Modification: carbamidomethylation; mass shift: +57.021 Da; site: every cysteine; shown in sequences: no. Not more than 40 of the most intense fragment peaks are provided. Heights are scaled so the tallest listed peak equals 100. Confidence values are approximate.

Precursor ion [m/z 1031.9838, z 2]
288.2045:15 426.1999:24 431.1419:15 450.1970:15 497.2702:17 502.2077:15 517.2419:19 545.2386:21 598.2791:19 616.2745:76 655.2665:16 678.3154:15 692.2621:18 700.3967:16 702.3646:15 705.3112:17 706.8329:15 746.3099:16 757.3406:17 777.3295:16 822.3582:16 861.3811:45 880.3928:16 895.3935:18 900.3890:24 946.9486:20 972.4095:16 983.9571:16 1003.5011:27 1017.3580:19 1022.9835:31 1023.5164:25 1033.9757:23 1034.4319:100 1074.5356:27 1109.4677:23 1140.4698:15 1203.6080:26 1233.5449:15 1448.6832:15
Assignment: AVEGCVSASQAATEDGQ[+0.9840]LLR [uncertain]
Neutral mass: 2061.953 Da
Peak assignments:
288.2045 15 y2
426.1999 24 ?
431.1419 15 int(EDGQ[+0.9840])
450.1970 15 ?
497.2702 17 ?
502.2077 15 ?
517.2419 19 ?
545.2386 21 ?
598.2791 19 ?
616.2745 76 b6
655.2665 16 ?
678.3154 15 ?
692.2621 18 ?
700.3967 16 ?
702.3646 15 y6
705.3112 17 ?
706.8329 15 ?
746.3099 16 ?
757.3406 17 ?
777.3295 16 ?
822.3582 16 ?
861.3811 45 b9
880.3928 16 ?
895.3935 18 ?
900.3890 24 ?
946.9486 20 y18 2+
972.4095 16 b10-NH3
983.9571 16 ?
1003.5011 27 y9
1017.3580 19 ?
1022.9835 31 precursor-H2O 2+
1023.5164 25 ?
1033.9757 23 ?
1034.4319 100 ?
1074.5356 27 y10
1109.4677 23 ?
1140.4698 15 ?
1203.6080 26 ?
1233.5449 15 ?
1448.6832 15 ?

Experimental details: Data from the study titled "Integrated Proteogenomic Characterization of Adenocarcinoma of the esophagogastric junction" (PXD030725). The material is from Homo sapiens. The sample: material: esophagogastric junction tissue. Proteolysis: trypsin. Spectrometer: autoflex.